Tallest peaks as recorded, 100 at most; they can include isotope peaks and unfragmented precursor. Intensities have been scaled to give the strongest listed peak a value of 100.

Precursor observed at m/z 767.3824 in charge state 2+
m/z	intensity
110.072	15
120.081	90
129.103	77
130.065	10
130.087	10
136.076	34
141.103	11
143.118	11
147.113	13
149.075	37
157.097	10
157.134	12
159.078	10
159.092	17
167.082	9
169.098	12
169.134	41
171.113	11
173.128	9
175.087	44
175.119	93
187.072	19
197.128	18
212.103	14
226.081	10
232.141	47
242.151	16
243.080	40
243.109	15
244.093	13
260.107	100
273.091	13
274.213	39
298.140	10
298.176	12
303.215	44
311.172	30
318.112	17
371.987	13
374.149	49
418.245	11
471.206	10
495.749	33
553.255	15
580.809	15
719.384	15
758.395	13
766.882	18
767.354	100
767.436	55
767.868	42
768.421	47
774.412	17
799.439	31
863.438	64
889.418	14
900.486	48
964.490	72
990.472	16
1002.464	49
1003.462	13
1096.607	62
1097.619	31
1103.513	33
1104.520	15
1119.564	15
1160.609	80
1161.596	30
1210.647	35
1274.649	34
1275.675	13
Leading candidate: MQNPVTGSGGM(ox)LIGR (0.99)
Modifications: oxidation on M11
Intensity explained: 41%
Cleavages seen: 8 of 14
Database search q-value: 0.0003
Protein match: L-erythro-3,5-diaminohexanoate dehydrogenase N-terminal domain-containing protein (MXAN_4391, Q1D459)
Residues: 78-92
Species: Myxococcus xanthus
Measured neutral mass: 1532.750 Da
Labelled peaks:
- y1, 175.119
- y2, 232.141
- b2-17, 243.080
- b2, 260.107
- internal PVT, 298.176
- internal NPV, 311.172
- b3, 374.149
- b4, 471.206
- y12(2+), 580.809
- y7, 719.384
- y9-64, 799.439
- y9, 863.438
- y10-64, 900.486
- y10, 964.490
- y12-64, 1096.607
- y12-64 13C, 1097.619
- y12, 1160.609
- y13-64, 1210.647
- y13, 1274.649

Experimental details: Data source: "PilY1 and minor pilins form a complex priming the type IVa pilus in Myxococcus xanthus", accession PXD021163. Sample origin: Myxococcus xanthus DK 1622. Recorded for this sample: strain: DK1622 derivative. The peptides result from digestion with trypsin. MS instrument: Q Exactive.